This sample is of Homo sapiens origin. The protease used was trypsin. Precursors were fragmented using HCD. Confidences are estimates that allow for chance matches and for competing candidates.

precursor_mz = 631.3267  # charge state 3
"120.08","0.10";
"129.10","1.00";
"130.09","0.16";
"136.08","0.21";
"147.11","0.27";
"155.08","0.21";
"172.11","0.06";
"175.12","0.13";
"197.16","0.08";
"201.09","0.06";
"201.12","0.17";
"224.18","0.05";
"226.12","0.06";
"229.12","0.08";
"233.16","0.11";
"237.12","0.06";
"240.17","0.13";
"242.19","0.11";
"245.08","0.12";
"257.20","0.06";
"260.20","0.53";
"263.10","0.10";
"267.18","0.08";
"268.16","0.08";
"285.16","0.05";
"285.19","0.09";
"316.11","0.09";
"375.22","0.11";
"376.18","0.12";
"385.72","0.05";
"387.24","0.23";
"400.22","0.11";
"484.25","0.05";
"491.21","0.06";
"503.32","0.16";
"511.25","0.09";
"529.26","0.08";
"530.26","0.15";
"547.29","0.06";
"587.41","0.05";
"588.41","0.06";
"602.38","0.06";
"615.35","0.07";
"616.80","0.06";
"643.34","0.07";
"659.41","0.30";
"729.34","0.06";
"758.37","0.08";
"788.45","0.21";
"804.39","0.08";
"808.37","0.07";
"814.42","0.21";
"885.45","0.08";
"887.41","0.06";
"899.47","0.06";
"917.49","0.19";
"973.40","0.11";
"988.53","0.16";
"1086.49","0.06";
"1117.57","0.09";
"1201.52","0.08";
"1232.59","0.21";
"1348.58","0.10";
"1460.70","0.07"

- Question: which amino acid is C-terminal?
  Lysine, symbol K.

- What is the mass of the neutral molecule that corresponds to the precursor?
  First m/z − 1.00728, then × 3: 1890.958 Da.

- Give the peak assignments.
  120.08	immonium F
129.10	y1-18
130.09	y1-17
147.11	y1
172.11	b1
201.09	internal EA
201.12	internal DI-28
229.12	internal DI
242.19	y2-18
245.08	internal DE
257.20	a2
260.20	y2
263.10	internal FD
267.18	b2-18
268.16	b2-17
285.19	b2
316.11	internal DEA
375.22	y3
376.18	internal IFD
385.72	y7-18^2
400.22	internal GVKD
491.21	internal FDID
503.32	y4
530.26	b4-17
547.29	b4
602.38	y5
616.80	y11^2
643.34	b5-17
659.41	y6
758.37	b6-17
788.45	y7
804.39	y14^2
808.37	b14-17^2
887.41	b7-17
917.49	y8
988.53	y9
1117.57	y10
1232.59	y11
1460.70	y13

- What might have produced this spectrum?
  * (carb)-KIFDIDEAEEGVKDLK | 0.99

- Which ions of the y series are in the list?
  y1, y2, y3, y4, y5, y6, y7, y8, y9, y10, y11, y13 and y14.

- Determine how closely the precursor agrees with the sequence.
  The expected m/z is 631.3264, making the error +0.4 ppm.